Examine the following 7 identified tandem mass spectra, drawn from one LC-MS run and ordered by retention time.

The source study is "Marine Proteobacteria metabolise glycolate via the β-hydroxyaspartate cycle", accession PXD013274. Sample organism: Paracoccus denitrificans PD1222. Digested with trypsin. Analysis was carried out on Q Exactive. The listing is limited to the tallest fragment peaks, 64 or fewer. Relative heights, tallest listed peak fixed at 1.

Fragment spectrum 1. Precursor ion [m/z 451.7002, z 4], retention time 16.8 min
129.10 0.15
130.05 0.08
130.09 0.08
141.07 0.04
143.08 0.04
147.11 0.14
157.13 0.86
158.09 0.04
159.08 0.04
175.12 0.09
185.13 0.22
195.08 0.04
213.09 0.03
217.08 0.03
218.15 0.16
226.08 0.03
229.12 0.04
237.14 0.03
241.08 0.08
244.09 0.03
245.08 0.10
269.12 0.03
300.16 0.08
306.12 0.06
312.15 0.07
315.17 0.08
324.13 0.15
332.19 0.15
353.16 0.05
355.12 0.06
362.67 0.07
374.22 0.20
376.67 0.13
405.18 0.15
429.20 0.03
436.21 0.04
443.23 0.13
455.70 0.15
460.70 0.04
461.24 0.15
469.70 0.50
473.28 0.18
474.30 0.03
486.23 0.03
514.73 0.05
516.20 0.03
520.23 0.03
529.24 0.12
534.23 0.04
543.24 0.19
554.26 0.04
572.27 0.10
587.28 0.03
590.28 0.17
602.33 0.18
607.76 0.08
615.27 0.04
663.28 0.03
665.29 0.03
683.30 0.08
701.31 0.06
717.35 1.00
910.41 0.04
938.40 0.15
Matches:
#1 GEHVDRDEFEEENAK: 99%
Peak labels: 129.10 y1-H2O | 130.09 y1-NH3 | 147.11 y1 | 159.08 a2 | 218.15 y2 | 306.12 b3-H2O | 315.17 y3-NH3 | 324.13 b3 | 332.19 y3 | 405.18 b7^2 | 443.23 y4-H2O | 460.70 b8-H2O^2 | 461.24 y4 | 469.70 b8^2 | 486.23 internal-VDRD | 516.20 internal-DRDE | 534.23 b9-H2O^2 | 543.24 b9^2 | 572.27 y5-H2O | 590.28 y5 | 607.76 b10^2 | 663.28 b11-H2O^2 | 701.31 y6-H2O | 910.41 a8 | 938.40 b8
Probable second peptide in the scan: AIDEVAQR, 2+, precursor 451.24. Ions: 175.12 y1 | 185.13 b2 | 300.16 b3 | 374.22 y3 | 429.20 b4 | 473.28 y4 | 602.33 y5 | 717.35 y6

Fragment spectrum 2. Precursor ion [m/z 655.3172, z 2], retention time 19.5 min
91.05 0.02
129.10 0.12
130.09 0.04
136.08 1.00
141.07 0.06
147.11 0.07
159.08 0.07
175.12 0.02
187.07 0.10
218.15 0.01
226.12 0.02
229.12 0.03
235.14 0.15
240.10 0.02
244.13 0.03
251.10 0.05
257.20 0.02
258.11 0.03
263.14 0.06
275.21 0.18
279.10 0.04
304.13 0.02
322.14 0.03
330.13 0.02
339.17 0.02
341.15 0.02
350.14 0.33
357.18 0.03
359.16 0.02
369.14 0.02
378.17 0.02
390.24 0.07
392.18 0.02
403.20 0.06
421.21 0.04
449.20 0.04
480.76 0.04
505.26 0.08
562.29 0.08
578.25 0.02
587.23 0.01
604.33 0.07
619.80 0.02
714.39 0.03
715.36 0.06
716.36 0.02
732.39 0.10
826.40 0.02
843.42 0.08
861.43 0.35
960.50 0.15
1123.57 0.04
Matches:
#1 ADYVEQVDDKK: 99%
Peak labels: 129.10 y1-H2O | 130.09 y1-NH3 | 136.08 imm. Y | 147.11 y1 | 159.08 a2 | 187.07 b2 | 229.12 internal-VE | 235.14 internal-YV-CO | 240.10 internal-EQ-H2O | 244.13 internal-DK | 251.10 internal-DY-CO | 257.20 y2-H2O | 258.11 internal-EQ | 263.14 internal-YV | 275.21 y2 | 279.10 internal-DY | 322.14 a3 | 330.13 internal-VDD | 339.17 internal-VEQ-H2O | 350.14 b3 | 357.18 internal-VEQ | 359.16 internal-DDK | 378.17 internal-DYV | 390.24 y3 | 392.18 internal-YVE | 421.21 a4 | 449.20 b4 | 480.76 y8^2 | 505.26 y4 | 562.29 y9^2 | 578.25 b5 | 604.33 y5 | 619.80 y10^2 | 715.36 y6-NH3 | 732.39 y6 | 843.42 y7-H2O | 861.43 y7 | 960.50 y8 | 1123.57 y9

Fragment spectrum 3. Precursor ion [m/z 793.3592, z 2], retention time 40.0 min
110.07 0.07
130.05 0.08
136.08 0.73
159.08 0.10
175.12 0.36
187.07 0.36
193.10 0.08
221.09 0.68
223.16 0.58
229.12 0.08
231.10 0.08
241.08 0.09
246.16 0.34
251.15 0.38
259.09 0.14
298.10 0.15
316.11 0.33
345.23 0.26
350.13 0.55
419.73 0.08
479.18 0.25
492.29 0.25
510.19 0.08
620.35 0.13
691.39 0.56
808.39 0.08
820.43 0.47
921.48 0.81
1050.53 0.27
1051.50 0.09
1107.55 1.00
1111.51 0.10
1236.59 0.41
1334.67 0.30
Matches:
#1 YGEEGETEAQFVAR: 99%
Peak labels: 136.08 imm. Y | 159.08 internal-GE-CO | 175.12 y1 | 187.07 internal-GE | 193.10 a2 | 221.09 b2 | 231.10 internal-ET | 241.08 internal-EE-H2O | 246.16 y2 | 259.09 internal-EE | 298.10 internal-GEE-H2O | 316.11 internal-GEE | 345.23 y3 | 350.13 b3 | 479.18 b4 | 492.29 y4 | 620.35 y5 | 691.39 y6 | 820.43 y7 | 921.48 y8 | 1050.53 y9 | 1107.55 y10 | 1236.59 y11

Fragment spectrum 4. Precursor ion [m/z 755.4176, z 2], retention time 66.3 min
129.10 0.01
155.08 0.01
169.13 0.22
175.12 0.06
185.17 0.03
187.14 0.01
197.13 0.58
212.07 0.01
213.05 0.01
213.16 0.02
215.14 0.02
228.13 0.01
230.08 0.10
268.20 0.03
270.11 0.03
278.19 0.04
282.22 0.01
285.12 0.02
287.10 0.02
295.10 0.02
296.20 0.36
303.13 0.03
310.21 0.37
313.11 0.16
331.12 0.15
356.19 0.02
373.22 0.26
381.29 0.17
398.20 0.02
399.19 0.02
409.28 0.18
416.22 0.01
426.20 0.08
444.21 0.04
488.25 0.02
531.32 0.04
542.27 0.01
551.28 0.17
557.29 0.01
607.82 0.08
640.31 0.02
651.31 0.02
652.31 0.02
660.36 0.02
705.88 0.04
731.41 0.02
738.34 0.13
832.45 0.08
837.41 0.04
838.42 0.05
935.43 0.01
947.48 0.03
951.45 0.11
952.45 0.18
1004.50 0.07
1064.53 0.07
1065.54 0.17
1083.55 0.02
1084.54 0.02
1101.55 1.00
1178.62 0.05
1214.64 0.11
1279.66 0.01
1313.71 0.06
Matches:
#1 VPVLPGDTAETLAAR: 99%
Peak labels: 155.08 internal-PG | 169.13 a2 | 175.12 y1 | 185.17 internal-VL-CO | 187.14 internal-TL-CO | 197.13 b2 | 213.16 internal-VL | 215.14 internal-TL | 268.20 a3 | 270.11 internal-PGD | 278.19 b3-H2O | 296.20 b3 | 310.21 internal-PVL | 381.29 a4 | 409.28 b4 | 531.32 y5 | 542.27 y11-H2O^2 | 551.28 y11^2 | 607.82 y12^2 | 660.36 y6 | 705.88 y14^2 | 731.41 y7 | 832.45 y8 | 947.48 y9 | 1004.50 y10 | 1083.55 y11-H2O | 1084.54 y11-NH3 | 1101.55 y11 | 1214.64 y12 | 1313.71 y13

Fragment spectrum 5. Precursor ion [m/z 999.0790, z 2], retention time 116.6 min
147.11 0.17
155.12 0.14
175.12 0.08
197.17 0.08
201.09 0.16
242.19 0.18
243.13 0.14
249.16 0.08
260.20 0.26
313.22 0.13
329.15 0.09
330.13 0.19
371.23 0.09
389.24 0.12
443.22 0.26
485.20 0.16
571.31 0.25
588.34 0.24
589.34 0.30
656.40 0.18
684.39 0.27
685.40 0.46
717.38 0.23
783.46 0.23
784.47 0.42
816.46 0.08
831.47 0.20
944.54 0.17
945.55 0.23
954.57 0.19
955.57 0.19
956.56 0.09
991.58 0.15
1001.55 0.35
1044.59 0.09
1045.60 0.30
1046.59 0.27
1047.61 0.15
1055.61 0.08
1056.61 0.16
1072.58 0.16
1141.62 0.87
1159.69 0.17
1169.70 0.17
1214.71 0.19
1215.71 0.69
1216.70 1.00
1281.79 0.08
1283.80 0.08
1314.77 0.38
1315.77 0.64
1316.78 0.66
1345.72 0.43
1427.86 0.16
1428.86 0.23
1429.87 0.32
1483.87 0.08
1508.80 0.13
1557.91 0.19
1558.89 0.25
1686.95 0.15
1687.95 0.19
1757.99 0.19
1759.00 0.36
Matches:
#1 KLAEEIVGLTLLEAQELK: 99%
Peak labels: 147.11 y1 | 242.19 b2 | 260.20 y2 | 313.22 b3 | 371.23 y3-H2O | 389.24 y3 | 571.31 b5 | 588.34 y5 | 656.40 a6 | 684.39 b6 | 717.38 y6 | 783.46 b7 | 1044.59 y9 | 1214.71 y11

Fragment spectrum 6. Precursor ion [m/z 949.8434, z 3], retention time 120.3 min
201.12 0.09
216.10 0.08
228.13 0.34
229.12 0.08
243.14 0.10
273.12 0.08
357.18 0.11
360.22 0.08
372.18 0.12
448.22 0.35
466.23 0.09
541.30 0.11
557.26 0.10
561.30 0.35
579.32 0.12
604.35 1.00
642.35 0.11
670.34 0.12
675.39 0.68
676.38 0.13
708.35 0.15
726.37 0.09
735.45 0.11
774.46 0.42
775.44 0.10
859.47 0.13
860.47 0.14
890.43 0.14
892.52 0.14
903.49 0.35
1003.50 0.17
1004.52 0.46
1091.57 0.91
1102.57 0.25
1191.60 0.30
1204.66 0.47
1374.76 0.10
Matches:
#1 VQEALEYGIVGVNTGIISTEVAPFGGVK: 99%
Peak labels: 201.12 internal-IS | 216.10 internal-NT | 228.13 b2 | 229.12 internal-EV | 243.14 internal-LE | 273.12 internal-NTG | 357.18 b3 | 360.22 y4 | 541.30 b5 | 604.35 y6 | 670.34 b6 | 675.39 y7 | 774.46 y8 | 890.43 b8 | 903.49 y9 | 1003.50 b9 | 1091.57 y11 | 1102.57 b10 | 1204.66 y12 | 1374.76 y14

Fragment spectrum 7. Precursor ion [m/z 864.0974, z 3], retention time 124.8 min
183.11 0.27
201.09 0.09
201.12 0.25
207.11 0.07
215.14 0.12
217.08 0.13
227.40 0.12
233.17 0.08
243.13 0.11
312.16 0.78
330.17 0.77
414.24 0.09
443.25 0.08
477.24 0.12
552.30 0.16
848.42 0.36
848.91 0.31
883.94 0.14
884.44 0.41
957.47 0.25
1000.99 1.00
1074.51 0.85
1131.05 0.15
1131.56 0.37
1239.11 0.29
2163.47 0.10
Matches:
#1 ISELFSFASFWGDRPYVIQGDR: 90%
Peak labels: 183.11 b2-H2O | 201.12 b2 | 215.14 internal-EL-CO | 217.08 internal-SE | 243.13 internal-EL | 312.16 b3-H2O | 330.17 b3 | 443.25 b4 | 477.24 internal-SELF | 552.30 y9^2 | 848.42 y14^2 | 883.94 y15^2 | 957.47 y16^2 | 1000.99 y17^2 | 1074.51 y18^2 | 1131.05 y19^2 | 1131.56 y19^2 13C | 1239.11 y21^2